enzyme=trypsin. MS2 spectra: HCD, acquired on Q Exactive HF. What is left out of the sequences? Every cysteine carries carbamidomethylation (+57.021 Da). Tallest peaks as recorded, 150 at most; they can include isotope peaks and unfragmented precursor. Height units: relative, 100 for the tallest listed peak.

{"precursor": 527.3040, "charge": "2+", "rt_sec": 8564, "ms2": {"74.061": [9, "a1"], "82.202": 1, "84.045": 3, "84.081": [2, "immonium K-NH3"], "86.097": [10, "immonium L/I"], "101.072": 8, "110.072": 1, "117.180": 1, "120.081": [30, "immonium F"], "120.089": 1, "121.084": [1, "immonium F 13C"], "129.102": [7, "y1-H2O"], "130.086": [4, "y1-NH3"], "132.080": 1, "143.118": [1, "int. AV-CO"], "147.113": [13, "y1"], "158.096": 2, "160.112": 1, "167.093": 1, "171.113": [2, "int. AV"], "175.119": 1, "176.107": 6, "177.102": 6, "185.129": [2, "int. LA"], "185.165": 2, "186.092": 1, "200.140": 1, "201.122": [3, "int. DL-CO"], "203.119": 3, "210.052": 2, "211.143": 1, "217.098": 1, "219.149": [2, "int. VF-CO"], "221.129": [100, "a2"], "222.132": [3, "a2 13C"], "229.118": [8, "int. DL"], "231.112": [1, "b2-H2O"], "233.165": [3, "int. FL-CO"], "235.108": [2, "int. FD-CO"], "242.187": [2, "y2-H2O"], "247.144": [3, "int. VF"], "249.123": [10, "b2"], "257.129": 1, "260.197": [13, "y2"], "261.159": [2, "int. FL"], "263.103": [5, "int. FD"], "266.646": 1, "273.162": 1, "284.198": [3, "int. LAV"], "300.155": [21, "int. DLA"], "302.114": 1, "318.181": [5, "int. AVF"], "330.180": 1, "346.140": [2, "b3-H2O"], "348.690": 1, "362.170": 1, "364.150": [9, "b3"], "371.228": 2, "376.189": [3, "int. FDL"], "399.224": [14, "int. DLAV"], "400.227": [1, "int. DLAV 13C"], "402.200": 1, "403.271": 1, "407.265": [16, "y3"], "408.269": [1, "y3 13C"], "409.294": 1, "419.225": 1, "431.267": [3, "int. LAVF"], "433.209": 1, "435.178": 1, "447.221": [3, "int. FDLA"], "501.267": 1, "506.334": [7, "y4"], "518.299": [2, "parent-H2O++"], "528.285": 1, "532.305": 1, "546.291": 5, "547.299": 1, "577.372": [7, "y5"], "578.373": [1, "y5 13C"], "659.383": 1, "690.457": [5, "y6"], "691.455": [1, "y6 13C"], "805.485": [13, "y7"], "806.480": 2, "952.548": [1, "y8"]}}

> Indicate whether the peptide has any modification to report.
No.

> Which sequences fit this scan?
TFDLAVFLK
Confidence: 99%

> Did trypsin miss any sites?
Count: 0.

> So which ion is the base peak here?
m/z: 221.129 | Ion: a2 | Description: the first 2 residues (TF), charge 1+, minus CO

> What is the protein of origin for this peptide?
NCAM (Neural cell adhesion molecule) homolog (ncam-1, Q8MQ86, Caenorhabditis elegans), residues 325 to 333.

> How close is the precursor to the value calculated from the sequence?
With a calculated m/z of 527.3026, the error comes to +2.7 ppm.